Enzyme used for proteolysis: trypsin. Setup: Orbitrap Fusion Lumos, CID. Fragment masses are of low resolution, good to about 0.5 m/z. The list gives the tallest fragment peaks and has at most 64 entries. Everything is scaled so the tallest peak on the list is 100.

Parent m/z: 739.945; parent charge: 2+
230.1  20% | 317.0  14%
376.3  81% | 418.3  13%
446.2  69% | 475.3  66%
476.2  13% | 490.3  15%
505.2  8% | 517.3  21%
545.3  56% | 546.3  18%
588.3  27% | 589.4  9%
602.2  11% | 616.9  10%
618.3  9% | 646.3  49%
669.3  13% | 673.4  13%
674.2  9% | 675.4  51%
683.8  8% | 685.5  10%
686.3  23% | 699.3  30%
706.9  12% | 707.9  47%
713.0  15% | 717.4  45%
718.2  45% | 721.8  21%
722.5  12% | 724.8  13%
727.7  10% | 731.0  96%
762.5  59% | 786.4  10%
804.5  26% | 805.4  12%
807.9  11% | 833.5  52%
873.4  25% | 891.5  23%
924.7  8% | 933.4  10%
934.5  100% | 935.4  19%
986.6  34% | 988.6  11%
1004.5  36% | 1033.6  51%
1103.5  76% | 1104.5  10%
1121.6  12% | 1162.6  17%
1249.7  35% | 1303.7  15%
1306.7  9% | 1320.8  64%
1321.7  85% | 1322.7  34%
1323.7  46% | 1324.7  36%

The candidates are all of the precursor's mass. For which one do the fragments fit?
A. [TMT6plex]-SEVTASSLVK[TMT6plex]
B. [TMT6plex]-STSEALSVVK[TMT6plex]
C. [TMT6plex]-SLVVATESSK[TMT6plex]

A = [TMT6plex]-SEVTASSLVK[TMT6plex]. Matched b and y ions stand at 19 for A, 8 for B and 6 for C.

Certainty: 0.99
Fragment assignments: 317.0 -> b1, 376.3 -> y1, 418.3 -> a2, 446.2 -> b2, 475.3 -> y2, 476.2 -> y2+i, 517.3 -> a3, 545.3 -> b3, 546.3 -> b3+i, 588.3 -> y3, 589.4 -> y3+i, 618.3 -> a4, 646.3 -> b4, 675.4 -> y4, 699.3 -> b5-H2O, 717.4 -> b5, 731.0 -> precursor-H2O²⁺, 762.5 -> y5, 786.4 -> b6-H2O, 804.5 -> b6, 805.4 -> b6+i, 833.5 -> y6, 873.4 -> b7-H2O, 891.5 -> b7, 934.5 -> y7, 935.4 -> y7+i, 1004.5 -> b8, 1033.6 -> y8, 1103.5 -> b9, 1104.5 -> b9+i, 1162.6 -> y9